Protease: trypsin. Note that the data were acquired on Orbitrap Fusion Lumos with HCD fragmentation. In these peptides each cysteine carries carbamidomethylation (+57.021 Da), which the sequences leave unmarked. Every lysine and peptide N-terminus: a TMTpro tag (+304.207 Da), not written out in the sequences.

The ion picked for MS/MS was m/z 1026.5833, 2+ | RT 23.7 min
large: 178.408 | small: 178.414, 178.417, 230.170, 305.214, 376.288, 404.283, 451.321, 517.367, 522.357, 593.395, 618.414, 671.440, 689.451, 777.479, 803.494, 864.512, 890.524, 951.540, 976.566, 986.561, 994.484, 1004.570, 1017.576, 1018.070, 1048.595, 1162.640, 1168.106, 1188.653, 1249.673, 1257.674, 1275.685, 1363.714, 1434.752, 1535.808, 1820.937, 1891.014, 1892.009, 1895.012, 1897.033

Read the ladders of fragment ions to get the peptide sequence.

Neutral mass 2051.152 Da (precursor m/z 1026.5833, 2+).

The y series is read from the C-terminus and starts from water plus a proton (19.018):
y1 451.321: +432.303 = K(+304.21)
y2 522.357: +71.036 = A
y3 593.395: +71.038 = A
y5 777.479: +184.084 = maybe P + S; order not shown
y6 864.512: +87.033 = S
y7 951.540: +87.028 = S
y8 1048.595: +97.055 = P
y9 1162.640: +114.045 = N
y10 1249.673: +87.033 = S
y11 1363.714: +114.041 = N
y12 1434.752: +71.038 = A
y13 1535.808: +101.056 = T
Final y -> MH+: 516.35 = maybe L/I + V, after taking off the terminal +304.21; order not shown

b-ion series, N-terminus onward, starting at 1.007 (a proton):
b1 404.283: +403.276 = V with the terminal +304.21
b2 517.367: +113.084 = L/I
b3 618.414: +101.047 = T
b4 689.451: +71.037 = A
b5 803.494: +114.043 = N
b6 890.524: +87.030 = S
b7 1004.570: +114.046 = N
b9 1188.653: +184.083 = maybe P + S; order not shown
b10 1275.685: +87.032 = S

Partial sequence: VLTANSNPSS<184.084>AAK. L = Leu or Ile.

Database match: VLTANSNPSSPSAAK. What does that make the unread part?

- PS: calculated 184.085, observed 184.084
Whole peptide: calculated 2051.151 Da, measured 2051.152.

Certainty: 99%
Marked peaks:
- 1048.60: y8
- 777.48: y5
- 1004.57: b7
- 404.28: b1
- 451.32: y1
- 517.37: b2
- 1018.07: prec-NH3²⁺
- 864.51: y6
- 803.49: b5
- 618.41: b3
- 305.21: cleaved tag
- 522.36: y2
- 1275.69: b10
- 890.52: b6
- 689.45: b4
- 1363.71: y11
- 1249.67: y10
- 376.29: a1
- 593.40: y3
- 1162.64: y9
- 1257.67: b10-H2O
- 1434.75: y12
- 1535.81: y13
- 1017.58: prec-H2O²⁺
- 951.54: y7
- 986.56: b7-H2O
- 1188.65: b9
- 671.44: b4-H2O